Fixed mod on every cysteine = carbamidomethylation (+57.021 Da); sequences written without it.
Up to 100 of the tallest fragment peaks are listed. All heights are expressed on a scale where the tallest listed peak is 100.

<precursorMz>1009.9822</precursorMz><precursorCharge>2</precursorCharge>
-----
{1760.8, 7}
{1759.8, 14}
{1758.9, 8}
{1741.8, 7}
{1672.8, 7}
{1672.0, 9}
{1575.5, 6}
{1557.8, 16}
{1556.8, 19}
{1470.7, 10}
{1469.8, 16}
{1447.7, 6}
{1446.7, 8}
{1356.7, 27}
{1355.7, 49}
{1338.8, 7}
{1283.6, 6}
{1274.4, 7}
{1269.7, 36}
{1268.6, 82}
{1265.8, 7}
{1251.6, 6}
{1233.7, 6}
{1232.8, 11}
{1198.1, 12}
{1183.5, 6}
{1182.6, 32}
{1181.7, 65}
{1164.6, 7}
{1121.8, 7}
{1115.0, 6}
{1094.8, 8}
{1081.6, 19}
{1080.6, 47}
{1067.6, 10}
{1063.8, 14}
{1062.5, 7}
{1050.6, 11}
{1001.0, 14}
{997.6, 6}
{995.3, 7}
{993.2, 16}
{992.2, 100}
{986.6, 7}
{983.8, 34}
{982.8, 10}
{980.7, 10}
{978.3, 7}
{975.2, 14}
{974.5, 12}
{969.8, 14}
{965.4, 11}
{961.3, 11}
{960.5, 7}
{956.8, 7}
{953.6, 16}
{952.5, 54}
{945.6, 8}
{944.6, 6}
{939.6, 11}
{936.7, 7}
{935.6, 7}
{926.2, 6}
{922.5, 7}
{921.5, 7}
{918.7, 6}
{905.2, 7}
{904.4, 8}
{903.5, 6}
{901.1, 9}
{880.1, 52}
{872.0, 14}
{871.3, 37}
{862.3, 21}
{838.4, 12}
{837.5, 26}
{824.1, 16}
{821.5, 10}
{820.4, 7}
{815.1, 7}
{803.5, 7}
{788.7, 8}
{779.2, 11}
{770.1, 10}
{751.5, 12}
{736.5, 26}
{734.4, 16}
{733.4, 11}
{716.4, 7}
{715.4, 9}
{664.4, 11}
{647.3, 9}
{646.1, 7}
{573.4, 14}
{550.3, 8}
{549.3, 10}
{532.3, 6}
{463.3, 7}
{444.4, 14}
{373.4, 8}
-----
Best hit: FLSDSNSSTQDTYEALIK
P(correct): 99%
Other possibilities: none close
Molecular formula: C87H135N21O34
Error: +0.9 ppm
Explained intensity: 57%
Bonds covered: 15 of 17
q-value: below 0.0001
Measured neutral mass: 2017.950 Da
Order not fixed by the main ion series: F1-L2, I17-K18
Peak annotations:
1268.6 y11
1181.7 y10
952.5 y8
880.1 y16(2+)
1355.7 y12
1080.6 y9
1269.7 y11+i
1356.7 y12+i
837.5 y7
736.5 y6
1556.8 y14
1081.6 y9+i
734.4 b7-NH3
953.6 y8+i
1469.8 y13
1557.8 y14+i
573.4 y5
1001.0 precursor-H2O(2+)
1759.8 b16
444.4 y4
838.4 b8
751.5 b7
664.4 b6
733.4 b7-H2O
939.6 b9
779.2 y14(2+)
1470.7 y13+i
821.5 b8-NH3
1067.6 b10
770.1 y14-H2O(2+)
1672.0 y15
647.3 b6-NH3
1758.9 y16
550.3 b5
373.4 y3
1446.7 b13
1672.8 y15+i
935.6 y8-NH3
921.5 b9-H2O
820.4 b8-H2O
1062.5 y9-H2O
1760.8 b16+i
463.3 b4
1251.6 y11-NH3
1283.6 b12
1447.7 b13+i
532.3 b5-H2O

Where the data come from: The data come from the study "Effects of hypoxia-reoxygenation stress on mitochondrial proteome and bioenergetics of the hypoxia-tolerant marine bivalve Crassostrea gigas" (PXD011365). The sample was taken from Magallana gigas. Experimental condition: material: gill mitochondria; extract: phosphoprotein-enriched mitochondrial proteins. Digestion: trypsin. Expect fragment mass errors of up to 0.5 m/z.